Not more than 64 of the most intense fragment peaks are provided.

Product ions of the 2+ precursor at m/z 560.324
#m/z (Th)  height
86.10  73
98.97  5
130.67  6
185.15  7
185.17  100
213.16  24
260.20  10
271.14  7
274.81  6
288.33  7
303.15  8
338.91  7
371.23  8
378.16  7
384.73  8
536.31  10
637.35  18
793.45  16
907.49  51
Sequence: VINGVTFELK [secure]
Mods: none
Backbone bonds with an ion: 5 of 9
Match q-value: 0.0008
Neutral mass: 1118.633 Da
Residues whose order the peaks leave open: V1-I2, G4-V5, F7-E8, L9-K10
Identified fragments: 260.20 is y2 +LK | 536.31 is y4 +FE | 637.35 is y5 +T | 793.45 is y7 +GV | 907.49 is y8 +N | 213.16 is b2 +VI | 371.23 is y3-H2O | 185.17 is a2 | 271.14 is int NGV | 86.10 is immonium L/I

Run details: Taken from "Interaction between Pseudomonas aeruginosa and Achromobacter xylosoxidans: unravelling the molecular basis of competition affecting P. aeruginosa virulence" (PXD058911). Species listed for the study: Pseudomonas aeruginosa and Achromobacter xylosoxidans. Digestion was done with trypsin. Instrument: Q Exactive HF.